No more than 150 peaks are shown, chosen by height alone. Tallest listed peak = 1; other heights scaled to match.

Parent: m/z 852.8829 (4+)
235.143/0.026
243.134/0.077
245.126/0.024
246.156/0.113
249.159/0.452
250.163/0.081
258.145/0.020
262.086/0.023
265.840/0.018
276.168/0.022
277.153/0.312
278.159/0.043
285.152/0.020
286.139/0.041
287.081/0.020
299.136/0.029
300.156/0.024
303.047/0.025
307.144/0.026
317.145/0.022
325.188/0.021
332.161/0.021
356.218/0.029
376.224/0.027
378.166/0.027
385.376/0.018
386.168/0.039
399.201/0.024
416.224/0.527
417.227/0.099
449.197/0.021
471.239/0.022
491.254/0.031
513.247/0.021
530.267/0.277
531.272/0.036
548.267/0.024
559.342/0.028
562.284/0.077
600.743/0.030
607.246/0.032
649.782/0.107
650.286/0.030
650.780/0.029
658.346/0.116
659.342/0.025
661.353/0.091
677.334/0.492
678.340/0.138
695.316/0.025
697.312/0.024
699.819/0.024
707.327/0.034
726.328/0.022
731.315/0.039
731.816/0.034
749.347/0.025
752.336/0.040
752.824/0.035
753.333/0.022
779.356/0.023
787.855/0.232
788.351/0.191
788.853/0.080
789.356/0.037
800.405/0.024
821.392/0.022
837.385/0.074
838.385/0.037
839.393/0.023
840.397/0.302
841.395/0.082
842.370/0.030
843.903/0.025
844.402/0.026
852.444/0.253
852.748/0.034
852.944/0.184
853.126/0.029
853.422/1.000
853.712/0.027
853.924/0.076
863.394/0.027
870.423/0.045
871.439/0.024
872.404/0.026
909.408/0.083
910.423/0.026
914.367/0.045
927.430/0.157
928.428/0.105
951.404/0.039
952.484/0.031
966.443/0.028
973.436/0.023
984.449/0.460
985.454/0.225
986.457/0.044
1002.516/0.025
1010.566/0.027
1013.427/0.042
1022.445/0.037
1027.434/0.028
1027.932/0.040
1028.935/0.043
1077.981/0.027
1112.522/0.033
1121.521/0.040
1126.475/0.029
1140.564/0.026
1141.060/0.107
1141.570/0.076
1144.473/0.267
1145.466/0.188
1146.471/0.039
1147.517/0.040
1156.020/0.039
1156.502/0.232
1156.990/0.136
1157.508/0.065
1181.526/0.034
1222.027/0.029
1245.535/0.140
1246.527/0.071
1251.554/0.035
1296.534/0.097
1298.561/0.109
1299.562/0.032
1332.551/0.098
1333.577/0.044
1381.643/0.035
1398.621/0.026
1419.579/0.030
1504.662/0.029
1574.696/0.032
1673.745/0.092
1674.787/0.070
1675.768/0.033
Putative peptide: IYVDAVINHM[+15.9949]C[+57.0215]GNAVSAGTSSTC[+57.0215]GSYFNPGSR [99%]
Chemical formula: C142H218N42O50S3
Matched intensity: 55%
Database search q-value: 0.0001
Residues the ladder does not order: I1-Y2, I7-G12, S16-T19, P29-R32
Interpreted peaks: 245.126 [y2-NH3], 249.159 [a2], 250.163 [a2 isotope], 258.145 [internal-AVS], 262.086 [internal-TC[+57.0215]], 277.153 [b2], 278.159 [b2 isotope], 285.152 [internal-NAV], 286.139 [internal-VDA], 317.145 [internal-SAGT], 376.224 [b3], 378.166 [internal-YVD], 399.201 [y4-NH3], 416.224 [y4], 417.227 [y4 isotope], 491.254 [b4], 513.247 [y5-NH3], 530.267 [y5], 531.272 [y5 isotope], 562.284 [b5], 661.353 [b6], 677.334 [y6], 678.340 [y6 isotope], 695.316 [b12^2+], 752.336 [b13^2+], 787.855 [b14^2+], 788.351 [b14^2+ isotope], 788.853 [b14^2+ 2nd isotope], 789.356 [b14^2+ 3rd isotope], 837.385 [b15^2+], 840.397 [y7], 841.395 [y7 isotope], 871.439 [b8-NH3], 872.404 [b16-NH3^2+], 909.408 [y8-H2O], 927.430 [y8], 928.428 [y8 isotope], 966.443 [y9-H2O], 973.436 [y28^3+], 984.449 [y9], 985.454 [y9 isotope], 986.457 [y9 2nd isotope], 1126.475 [y10-H2O], 1144.473 [y10], 1145.466 [y10 isotope], 1146.471 [y10 2nd isotope], 1245.535 [y11], 1332.551 [y12], 1419.579 [y13], 1574.696 [b14], 1673.745 [b15]

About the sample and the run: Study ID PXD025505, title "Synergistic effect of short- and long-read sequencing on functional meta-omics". Experimental condition: organism: human gut metagenome; material: feces; clinical group: healthy; extract: protein fraction from sequential DNA/RNA/protein extraction, in-gel tryptic digest. Enzyme: trypsin. Instrument | Q Exactive HF.